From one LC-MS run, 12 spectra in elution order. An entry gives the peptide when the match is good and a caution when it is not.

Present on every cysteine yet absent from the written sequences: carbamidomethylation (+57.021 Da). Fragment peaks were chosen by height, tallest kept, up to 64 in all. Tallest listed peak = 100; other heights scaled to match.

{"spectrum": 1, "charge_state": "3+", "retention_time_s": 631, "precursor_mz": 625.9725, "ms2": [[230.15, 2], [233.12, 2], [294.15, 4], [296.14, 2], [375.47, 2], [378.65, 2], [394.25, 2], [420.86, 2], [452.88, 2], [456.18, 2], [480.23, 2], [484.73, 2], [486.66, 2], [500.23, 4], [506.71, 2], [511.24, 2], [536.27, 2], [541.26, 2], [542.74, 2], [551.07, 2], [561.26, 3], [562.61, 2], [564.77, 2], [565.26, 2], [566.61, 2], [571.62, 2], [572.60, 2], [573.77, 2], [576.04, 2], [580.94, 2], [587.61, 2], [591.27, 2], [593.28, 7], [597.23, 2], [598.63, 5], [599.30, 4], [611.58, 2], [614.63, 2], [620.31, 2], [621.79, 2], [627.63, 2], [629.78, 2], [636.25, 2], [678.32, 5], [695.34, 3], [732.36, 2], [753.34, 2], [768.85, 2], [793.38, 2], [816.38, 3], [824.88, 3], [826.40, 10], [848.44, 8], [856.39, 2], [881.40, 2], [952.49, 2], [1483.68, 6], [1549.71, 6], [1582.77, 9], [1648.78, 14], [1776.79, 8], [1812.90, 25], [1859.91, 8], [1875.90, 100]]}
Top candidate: VQVCHEHHTINQVM(ox)K (prob. 99%)
Share of listed intensity explained: 53%
Order not shown by the fragments: H5-E6, H7-N11, M14-K15
Assigned peaks: 1875.90 (precursor), 1648.78 (y_13), 1582.77 (b_13), 1776.79 (y_14), 1549.71 (y_12), 1483.68 (b_12), 678.32 (b_11 2+), 294.15 (y_2), 824.88 (y_13 2+), 816.38 (y_13-NH3 2+), 695.34 (y_11 2+), 753.34 (b_6), 230.15 (y_2-CH4SO), 856.39 (b_14-H2O 2+)

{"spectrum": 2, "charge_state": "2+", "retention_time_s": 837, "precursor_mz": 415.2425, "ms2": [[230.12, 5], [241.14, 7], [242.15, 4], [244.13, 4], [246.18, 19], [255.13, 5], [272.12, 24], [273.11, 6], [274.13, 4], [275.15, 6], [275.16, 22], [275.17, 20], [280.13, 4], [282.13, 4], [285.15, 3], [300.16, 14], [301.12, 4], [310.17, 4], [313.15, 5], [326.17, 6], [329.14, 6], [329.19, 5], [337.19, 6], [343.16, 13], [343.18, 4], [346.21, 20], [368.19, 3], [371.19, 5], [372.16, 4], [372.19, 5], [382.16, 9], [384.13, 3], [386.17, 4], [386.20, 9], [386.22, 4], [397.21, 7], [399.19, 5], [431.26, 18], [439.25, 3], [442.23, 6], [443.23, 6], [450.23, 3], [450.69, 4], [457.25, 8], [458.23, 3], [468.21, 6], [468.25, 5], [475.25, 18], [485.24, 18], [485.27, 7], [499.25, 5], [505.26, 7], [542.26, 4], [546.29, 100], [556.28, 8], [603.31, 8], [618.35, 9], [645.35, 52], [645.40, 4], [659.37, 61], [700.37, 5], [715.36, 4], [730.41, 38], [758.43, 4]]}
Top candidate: ALVAEAAGK (prob. 99%)
Share of listed intensity explained: 39%
Order not shown by the fragments: A7-K9
Assigned peaks: 546.29 (y_6), 645.35 (y_7), 272.12 (AEA internal), 275.17 (y_3), 346.21 (y_4), 475.25 (y_5), 300.16 (VAE internal), 457.25 (y_5-H2O), 329.14 (EAAG internal), 329.19 (y_4-NH3), 758.43 (y_8), 458.23 (y_5-NH3)

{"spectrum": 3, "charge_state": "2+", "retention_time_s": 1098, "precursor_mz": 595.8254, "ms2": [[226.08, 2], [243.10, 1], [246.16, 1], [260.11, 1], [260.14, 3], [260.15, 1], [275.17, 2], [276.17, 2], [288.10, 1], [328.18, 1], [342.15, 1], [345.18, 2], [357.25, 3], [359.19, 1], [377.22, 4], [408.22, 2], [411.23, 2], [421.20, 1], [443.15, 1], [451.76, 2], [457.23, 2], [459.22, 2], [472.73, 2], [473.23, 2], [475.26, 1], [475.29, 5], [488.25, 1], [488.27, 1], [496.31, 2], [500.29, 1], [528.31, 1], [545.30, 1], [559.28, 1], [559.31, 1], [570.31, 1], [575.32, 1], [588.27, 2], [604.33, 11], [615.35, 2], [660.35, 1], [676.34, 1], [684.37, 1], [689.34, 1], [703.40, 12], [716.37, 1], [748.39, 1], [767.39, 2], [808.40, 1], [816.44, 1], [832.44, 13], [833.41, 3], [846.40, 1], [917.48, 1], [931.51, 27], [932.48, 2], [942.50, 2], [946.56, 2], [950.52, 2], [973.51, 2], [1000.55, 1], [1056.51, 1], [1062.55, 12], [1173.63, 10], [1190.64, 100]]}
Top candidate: KMVEVEVTGAK (prob. 99%)
Share of listed intensity explained: 69%
Order not shown by the fragments: A10-K11
Assigned peaks: 1190.64 (precursor), 931.51 (y_9), 832.44 (y_8), 703.40 (y_7), 1062.55 (y_10), 604.33 (y_6), 475.29 (y_5), 973.51 (b_9), 457.23 (VEVE internal), 459.22 (MVEV internal), 275.17 (y_3), 408.22 (b_7 2+), 260.15 (b_2), 716.37 (b_6), 359.19 (y_4-NH3), 488.25 (b_4)

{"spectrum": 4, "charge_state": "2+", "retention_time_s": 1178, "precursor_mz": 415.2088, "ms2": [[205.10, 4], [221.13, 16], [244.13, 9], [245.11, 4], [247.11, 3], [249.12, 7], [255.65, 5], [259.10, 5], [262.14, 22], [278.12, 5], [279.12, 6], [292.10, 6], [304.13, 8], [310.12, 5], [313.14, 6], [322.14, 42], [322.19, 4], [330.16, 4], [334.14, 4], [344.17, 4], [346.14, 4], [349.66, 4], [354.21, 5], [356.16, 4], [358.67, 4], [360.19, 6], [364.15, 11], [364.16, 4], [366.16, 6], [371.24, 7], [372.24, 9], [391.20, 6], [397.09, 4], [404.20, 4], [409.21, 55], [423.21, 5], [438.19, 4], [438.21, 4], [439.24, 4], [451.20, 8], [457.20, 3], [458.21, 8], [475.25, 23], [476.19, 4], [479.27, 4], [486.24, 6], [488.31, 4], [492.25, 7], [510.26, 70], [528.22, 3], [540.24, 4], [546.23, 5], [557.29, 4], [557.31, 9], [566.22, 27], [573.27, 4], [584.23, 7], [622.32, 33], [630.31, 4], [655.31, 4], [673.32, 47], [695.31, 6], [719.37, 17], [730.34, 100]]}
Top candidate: VGYTFDK (prob. 99%)
Share of listed intensity explained: 55%
Order not shown by the fragments: D6-K7
Assigned peaks: 730.34 (y_6), 510.26 (y_4), 409.21 (y_3), 673.32 (y_5), 322.14 (GYT internal), 262.14 (y_2), 221.13 (TF-CO internal), 364.15 (TFD internal), 244.13 (y_2-H2O), 492.25 (y_4-H2O), 249.12 (TF internal), 391.20 (y_3-H2O), 346.14 (TFD-H2O internal), 245.11 (y_2-NH3), 655.31 (y_5-H2O)

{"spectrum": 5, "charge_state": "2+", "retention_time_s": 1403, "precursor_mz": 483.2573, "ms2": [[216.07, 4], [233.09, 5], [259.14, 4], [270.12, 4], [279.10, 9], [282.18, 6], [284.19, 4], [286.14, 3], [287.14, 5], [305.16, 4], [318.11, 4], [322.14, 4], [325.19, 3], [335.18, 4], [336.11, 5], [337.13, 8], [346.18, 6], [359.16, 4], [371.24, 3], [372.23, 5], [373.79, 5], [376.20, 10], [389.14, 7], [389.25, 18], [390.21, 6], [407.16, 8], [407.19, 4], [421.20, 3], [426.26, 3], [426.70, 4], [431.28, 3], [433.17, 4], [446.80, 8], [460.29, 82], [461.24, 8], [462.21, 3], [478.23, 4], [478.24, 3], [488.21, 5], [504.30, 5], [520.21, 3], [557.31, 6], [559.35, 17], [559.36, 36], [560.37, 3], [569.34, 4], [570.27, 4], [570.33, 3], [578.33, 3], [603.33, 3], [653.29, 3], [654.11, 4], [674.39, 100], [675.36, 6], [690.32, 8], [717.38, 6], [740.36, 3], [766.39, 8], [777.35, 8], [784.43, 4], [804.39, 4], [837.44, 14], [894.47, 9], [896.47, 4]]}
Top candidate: AGYDVALTR (prob. 99%)
Share of listed intensity explained: 54%
Order not shown by the fragments: L7-R9
Assigned peaks: 674.39 (y_6), 460.29 (y_4), 559.36 (y_5), 389.25 (y_3), 837.44 (y_7), 894.47 (y_8), 279.10 (YD internal), 407.16 (b_4), 389.14 (b_4-H2O), 372.23 (y_3-NH3), 488.21 (b_5-H2O), 259.14 (y_2-NH3), 371.24 (y_3-H2O)

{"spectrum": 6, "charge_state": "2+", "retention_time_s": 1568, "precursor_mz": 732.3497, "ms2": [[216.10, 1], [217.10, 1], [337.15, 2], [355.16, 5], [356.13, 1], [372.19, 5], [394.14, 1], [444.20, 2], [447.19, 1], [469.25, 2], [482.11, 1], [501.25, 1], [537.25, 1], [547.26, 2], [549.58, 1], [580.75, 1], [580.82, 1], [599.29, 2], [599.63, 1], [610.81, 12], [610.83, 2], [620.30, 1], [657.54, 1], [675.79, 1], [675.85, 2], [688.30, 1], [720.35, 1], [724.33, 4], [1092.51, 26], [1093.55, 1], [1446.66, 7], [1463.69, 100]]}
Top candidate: NEKPEFTWEGAR (prob. 90%)
Share of listed intensity explained: 78%
Order not shown by the fragments: N1-E2, E5-R12
Assigned peaks: 1463.69 (precursor), 1092.51 (y_9), 610.81 (y_10 2+), 355.16 (b_3-NH3), 372.19 (b_3), 469.25 (b_4), 216.10 (a_2)

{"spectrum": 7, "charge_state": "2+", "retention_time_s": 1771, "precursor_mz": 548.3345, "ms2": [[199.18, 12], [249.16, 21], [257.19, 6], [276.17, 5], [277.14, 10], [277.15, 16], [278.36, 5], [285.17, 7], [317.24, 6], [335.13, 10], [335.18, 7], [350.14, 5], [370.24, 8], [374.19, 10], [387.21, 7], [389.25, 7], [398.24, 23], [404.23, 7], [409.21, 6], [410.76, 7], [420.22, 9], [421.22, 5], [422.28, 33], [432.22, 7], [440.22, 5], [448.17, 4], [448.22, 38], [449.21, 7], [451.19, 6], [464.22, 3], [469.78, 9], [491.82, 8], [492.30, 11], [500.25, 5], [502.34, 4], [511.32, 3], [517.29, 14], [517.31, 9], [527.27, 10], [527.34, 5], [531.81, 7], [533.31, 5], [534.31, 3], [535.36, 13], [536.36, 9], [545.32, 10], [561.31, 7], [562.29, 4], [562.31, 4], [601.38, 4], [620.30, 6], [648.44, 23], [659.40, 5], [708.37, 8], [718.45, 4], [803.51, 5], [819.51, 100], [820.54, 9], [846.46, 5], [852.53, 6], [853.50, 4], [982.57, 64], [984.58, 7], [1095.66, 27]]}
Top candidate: LYGNIIFKK (prob. 99%)
Share of listed intensity explained: 51%
Order not shown by the fragments: G3-N4, F7-K9
Assigned peaks: 819.51 (y_7), 982.57 (y_8), 448.22 (b_4), 422.28 (y_3), 648.44 (y_5), 398.24 (GNII internal), 249.16 (a_2), 277.15 (b_2), 535.36 (y_4), 335.13 (YGN internal), 420.22 (a_4), 561.31 (b_5), 276.17 (FK internal), 502.34 (IIFK internal)

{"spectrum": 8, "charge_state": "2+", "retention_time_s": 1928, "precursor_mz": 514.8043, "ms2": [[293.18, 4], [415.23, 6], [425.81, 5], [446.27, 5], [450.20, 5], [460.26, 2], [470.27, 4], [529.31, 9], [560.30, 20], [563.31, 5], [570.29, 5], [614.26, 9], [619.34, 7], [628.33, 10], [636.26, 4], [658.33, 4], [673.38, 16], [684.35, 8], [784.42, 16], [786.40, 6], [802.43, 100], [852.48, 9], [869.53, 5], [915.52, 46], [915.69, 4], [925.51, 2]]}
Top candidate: ILELNEGLK (prob. 99%)
Share of listed intensity explained: 65%
Order not shown by the fragments: E6-K9
Assigned peaks: 802.43 (y_7), 915.52 (y_8), 560.30 (y_5), 673.38 (y_6), 784.42 (y_7-H2O), 446.27 (y_4), 470.27 (LELN internal)

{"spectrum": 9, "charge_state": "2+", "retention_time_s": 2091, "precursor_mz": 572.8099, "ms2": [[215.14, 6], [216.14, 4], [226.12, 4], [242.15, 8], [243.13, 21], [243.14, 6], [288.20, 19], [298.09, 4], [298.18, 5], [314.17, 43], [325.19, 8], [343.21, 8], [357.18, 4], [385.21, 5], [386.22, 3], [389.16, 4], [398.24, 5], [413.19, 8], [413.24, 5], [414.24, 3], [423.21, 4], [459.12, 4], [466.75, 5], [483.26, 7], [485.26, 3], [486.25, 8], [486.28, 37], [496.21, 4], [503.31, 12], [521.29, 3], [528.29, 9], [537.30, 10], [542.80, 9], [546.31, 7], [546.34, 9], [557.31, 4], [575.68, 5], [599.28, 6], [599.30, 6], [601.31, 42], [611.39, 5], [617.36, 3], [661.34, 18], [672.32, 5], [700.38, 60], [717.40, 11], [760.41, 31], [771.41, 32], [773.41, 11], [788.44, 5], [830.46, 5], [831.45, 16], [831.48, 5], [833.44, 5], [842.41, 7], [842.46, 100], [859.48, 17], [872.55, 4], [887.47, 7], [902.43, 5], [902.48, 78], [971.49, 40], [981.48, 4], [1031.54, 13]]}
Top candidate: LEAANREVSR (prob. 90%)
Share of listed intensity explained: 26%
Order not shown by the fragments: N5-R10
Assigned peaks: 902.48 (y_8), 314.17 (b_3), 760.41 (y_6), 243.13 (b_2), 831.45 (y_7), 1031.54 (y_9), 343.21 (y_3-H2O), 215.14 (a_2), 385.21 (b_4)

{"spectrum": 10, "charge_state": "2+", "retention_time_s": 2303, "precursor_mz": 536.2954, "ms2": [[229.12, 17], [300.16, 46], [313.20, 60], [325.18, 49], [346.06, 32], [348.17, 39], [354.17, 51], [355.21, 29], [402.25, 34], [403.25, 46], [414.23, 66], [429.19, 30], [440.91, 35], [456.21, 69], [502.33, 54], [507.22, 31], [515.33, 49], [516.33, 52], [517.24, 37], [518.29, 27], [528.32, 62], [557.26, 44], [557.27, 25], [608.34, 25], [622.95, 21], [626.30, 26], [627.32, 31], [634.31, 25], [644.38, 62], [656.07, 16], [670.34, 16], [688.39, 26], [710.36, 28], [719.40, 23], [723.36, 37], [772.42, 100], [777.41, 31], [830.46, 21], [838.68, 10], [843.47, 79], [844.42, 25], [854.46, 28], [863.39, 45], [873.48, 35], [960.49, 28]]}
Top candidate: DLAEQLGIGR (prob. 99%)
Share of listed intensity explained: 24%
Order not shown by the fragments: D1-L2, G7-R10
Assigned peaks: 772.42 (y_7), 843.47 (y_8), 515.33 (y_5), 300.16 (b_3), 557.26 (b_5), 402.25 (y_4), 429.19 (b_4), 229.12 (b_2), 670.34 (b_6)

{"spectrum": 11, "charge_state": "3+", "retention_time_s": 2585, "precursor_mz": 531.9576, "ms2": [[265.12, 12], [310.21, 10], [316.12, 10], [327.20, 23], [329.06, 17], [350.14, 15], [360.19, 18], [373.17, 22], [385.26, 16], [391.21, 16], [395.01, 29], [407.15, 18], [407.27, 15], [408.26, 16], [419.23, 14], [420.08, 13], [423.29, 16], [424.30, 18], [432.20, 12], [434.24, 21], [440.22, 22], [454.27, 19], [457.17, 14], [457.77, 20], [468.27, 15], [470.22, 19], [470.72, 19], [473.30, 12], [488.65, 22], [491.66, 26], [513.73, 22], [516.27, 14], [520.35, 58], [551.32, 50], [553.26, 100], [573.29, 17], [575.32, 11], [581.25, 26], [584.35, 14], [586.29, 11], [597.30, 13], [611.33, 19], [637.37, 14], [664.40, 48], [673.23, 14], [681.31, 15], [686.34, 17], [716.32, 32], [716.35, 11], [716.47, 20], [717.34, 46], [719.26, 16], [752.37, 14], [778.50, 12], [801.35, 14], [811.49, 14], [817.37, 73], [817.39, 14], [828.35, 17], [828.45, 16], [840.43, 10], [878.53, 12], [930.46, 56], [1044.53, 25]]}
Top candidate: GSPIPVLITYYQDK (prob. 90%)
Share of listed intensity explained: 40%
Order not shown by the fragments: G1-V6, Y11-K14
Assigned peaks: 553.26 (y_4), 817.37 (y_6), 520.35 (PIPVL internal), 930.46 (y_7), 551.32 (b_6), 664.40 (b_7), 716.32 (y_5), 373.17 (y_3-NH3), 434.24 (b_5-H2O), 611.33 (y_10-H2O 2+), 407.15 (YQD internal), 423.29 (IPVL internal), 407.27 (PIPV internal), 878.53 (b_9), 310.21 (IPV internal)

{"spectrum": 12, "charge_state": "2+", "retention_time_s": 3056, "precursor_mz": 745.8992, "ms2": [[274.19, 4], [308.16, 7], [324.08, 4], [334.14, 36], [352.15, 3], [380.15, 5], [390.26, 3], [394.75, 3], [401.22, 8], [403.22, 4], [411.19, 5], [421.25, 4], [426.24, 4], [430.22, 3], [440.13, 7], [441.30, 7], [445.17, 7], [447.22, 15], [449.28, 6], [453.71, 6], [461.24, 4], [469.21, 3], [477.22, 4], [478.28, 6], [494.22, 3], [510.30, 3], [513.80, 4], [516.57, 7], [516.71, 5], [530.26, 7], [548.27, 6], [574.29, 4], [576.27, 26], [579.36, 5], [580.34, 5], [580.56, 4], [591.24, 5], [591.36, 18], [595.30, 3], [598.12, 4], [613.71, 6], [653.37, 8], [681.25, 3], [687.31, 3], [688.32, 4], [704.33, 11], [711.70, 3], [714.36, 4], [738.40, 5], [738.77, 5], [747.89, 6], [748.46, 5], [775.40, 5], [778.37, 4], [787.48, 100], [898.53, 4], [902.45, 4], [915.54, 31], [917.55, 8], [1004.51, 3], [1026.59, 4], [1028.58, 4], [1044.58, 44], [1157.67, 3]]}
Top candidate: FEGIFRQHMVVK (prob. 60%)
Assigned peaks: 1044.58 (y_8), 334.14 (b_3), 447.22 (b_4), 1157.67 (y_9)

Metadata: The sample comes from Brucella abortus. The sample: material: cell lysate; extract: Strep-tag affinity pull-down of MpcA (MagStrep XT beads). Cleavage enzyme: trypsin. The mass spectrometer was timsTOF Pro.